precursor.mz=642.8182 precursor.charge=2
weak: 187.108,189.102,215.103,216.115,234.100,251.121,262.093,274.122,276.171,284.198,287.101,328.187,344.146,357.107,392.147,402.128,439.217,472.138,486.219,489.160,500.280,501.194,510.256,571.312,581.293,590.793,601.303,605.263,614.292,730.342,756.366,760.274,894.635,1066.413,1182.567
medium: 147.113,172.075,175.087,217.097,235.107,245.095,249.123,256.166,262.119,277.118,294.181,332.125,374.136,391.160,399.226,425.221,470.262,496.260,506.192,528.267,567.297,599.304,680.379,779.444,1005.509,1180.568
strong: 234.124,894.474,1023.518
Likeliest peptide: NFEDVLAAMFK
How sure: 99%
Mods: none | Formula: C59H89N13O17S | Monoisotopic mass: 1283.6220 Da | Bond coverage: 9 of 10 | Protein: Methylase (Bd3687, Q6MH69) | Residues: 165-175 | Taxon: Bdellovibrio bacteriovorus
Explained peaks:
234.124,a2+
1023.518,y9+
894.474,y8+
680.379,y6+
567.297,y5+
425.221,y3+
294.181,y2+
262.119,b2+
496.260,y4+
391.160,b3+
779.444,y7+
245.095,b2-NH3+
147.113,y1+
249.123,internal FE-CO
1005.509,y9-H2O+
506.192,b4+
399.226,internal DVLA
277.118,internal FE
374.136,b3-NH3+
256.166,internal LAA
344.146,internal EDV
489.160,b4-NH3+
276.171,y2-H2O+
392.147,internal FED
187.108,internal DV-CO
274.122,internal AAM
215.103,internal DV
605.263,b5+
284.198,internal VLA
328.187,internal DVL

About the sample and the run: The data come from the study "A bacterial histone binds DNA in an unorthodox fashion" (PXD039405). The sample: organism: Bdellovibrio bacteriovorus; material: cells; extract: whole cell extract; method: Q Exactive, HCD, 120 min gradient. The proteins had been digested by trypsin. Precursors were fragmented using HCD.